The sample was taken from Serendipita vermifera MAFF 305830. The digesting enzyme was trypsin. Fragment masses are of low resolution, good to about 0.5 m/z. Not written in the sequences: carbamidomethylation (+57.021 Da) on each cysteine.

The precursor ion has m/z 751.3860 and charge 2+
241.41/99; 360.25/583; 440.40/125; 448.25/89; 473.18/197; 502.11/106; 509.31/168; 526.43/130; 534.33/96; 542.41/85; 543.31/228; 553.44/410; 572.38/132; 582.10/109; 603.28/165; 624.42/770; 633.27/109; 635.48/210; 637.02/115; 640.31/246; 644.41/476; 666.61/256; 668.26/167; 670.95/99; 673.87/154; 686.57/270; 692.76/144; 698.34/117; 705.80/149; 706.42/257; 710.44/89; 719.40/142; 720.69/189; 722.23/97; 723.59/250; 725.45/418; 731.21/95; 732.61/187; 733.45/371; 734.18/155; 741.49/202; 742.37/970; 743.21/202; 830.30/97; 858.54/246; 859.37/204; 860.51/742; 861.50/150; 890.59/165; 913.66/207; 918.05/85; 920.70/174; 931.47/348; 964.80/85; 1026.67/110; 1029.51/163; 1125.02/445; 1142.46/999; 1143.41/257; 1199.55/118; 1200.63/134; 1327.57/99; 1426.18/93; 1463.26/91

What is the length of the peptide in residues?
The peptide is 15 residues long.

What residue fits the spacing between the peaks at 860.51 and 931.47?
The gap amounts to 70.96; the matching residue is alanine (A) at residue mass 71.04.

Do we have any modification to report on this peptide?
No, nothing to report.

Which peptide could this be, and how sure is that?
{"VDATALATDGNIGQR": "near certain"}

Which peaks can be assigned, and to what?
1142.46 [b12], 742.37 [p-H2O++], 624.42 [b7-H2O], 860.51 [y8], 360.25 [y3], 644.41 [y6], 725.45 [b8-H2O], 553.44 [b6-H2O], 931.47 [y9], 1143.41 [b12 isotope], 858.54 [b9], 543.31 [a6], 741.49 [y7-H2O], 473.18 [y4], 1029.51 [b11], 861.50 [y8 isotope], 440.40 [b5-H2O], 1199.55 [b13], 1327.57 [b14]

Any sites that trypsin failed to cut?
Zero missed sites.

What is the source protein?
Glycoside hydrolase family 16 protein (M408DRAFT_75317, A0A0C2WEJ9), residues 460 to 474.

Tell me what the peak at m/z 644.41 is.
m/z 644.41, ion y6, the last 6 residues (GNIGQR), charge 1+.